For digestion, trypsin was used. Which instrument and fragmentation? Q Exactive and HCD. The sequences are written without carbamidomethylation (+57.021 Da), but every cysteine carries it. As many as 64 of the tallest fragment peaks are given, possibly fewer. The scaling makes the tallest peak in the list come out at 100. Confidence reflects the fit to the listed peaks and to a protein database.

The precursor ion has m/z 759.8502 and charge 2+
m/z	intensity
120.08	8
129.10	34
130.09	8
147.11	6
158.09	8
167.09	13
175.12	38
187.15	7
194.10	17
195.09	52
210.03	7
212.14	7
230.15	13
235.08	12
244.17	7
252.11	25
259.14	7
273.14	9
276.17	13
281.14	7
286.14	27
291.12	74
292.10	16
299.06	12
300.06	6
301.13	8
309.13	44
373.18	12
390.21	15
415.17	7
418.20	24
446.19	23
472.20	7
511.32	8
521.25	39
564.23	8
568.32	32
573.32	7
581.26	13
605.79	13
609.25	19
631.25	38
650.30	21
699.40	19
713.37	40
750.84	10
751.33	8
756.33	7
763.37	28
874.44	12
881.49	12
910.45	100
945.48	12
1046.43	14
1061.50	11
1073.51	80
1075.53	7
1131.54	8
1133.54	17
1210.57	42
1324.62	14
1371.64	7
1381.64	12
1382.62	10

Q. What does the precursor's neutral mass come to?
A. 1517.686 Da [(m/z − 1.00728) × 2].

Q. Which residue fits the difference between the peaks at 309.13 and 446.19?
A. Taking the difference yields 137.06, in agreement with histidine (H), residue mass 137.06.

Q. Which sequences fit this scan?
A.
1) HGNHYFIEMNTR (almost certain, 99%)

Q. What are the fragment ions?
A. imm F (120.08), y1-NH3 (158.09), a2 (167.09), y1 (175.12), b2 (195.09), internal NH (252.11), y2-NH3 (259.14), internal HY-CO (273.14), y2 (276.17), a3 (281.14), b3-H2O (291.12), b3-NH3 (292.10), internal HY (301.13), b3 (309.13), y3-NH3 (373.18), y3 (390.21), internal NHY (415.17), a4 (418.20), b4 (446.19), internal GNHY (472.20), y4 (521.25), a5 (581.26), y9 2+ (605.79), b5 (609.25), y5 (650.30), parent-H2O 2+ (750.84), parent-NH3 2+ (751.33), b6 (756.33), y6 (763.37), y7 (910.45), y8 (1073.51), y9 (1210.57), y10 (1324.62), y11 (1381.64)

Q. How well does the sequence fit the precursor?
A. By calculation the m/z is 759.8490, which means an error of +1.6 ppm.